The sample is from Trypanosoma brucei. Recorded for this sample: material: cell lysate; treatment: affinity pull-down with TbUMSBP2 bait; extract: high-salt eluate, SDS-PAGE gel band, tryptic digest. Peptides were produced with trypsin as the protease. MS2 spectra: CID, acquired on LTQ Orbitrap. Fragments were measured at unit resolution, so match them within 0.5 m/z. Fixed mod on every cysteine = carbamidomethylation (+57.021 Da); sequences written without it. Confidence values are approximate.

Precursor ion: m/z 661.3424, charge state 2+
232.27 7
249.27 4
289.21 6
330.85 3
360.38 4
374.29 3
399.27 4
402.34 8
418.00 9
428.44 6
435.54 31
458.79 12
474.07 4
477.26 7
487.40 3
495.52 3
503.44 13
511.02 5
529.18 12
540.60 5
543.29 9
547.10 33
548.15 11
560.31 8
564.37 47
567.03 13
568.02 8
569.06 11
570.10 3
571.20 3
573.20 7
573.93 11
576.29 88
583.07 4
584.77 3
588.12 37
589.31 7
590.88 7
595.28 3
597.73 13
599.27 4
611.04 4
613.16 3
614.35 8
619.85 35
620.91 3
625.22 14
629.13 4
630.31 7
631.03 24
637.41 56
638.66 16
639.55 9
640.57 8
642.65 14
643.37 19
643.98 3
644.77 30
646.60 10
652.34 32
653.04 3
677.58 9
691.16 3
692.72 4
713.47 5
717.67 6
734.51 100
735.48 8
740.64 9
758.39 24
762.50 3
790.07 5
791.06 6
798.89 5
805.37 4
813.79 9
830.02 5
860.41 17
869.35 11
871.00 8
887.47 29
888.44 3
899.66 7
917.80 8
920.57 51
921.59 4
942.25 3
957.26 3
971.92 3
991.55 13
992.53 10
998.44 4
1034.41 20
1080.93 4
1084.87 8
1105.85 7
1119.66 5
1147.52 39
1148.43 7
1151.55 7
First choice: GICAWGLEFLR
Certainty: secure, 99%
PTMs: only the fixed ones; Formula: C61H92N16O15S; Theoretical neutral mass: 1320.6649 Da; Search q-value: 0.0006; Protein: Amidinotransferase (Tb04.2L9.440, Q581V1); Taxon: Trypanosoma brucei
Fragment ions: 564.37: y4, 677.58: y5 +L, 734.51: y6 +G, 920.57: y7 +W, 991.55: y8 +A, 1151.55: y9 +C, 576.29: y9(2+), 402.34: b4, 758.39: b7 +WGL, 887.47: b8 +E, 1034.41: b9 +F, 1147.52: b10 +L, 869.35: b8-18, 374.29: a4, 560.31: a5, 652.34: p-18(2+), 735.48: y6 iso1, 888.44: b8 iso1, 921.59: y7 iso1, 992.53: y8 iso1, 1148.43: b10 iso1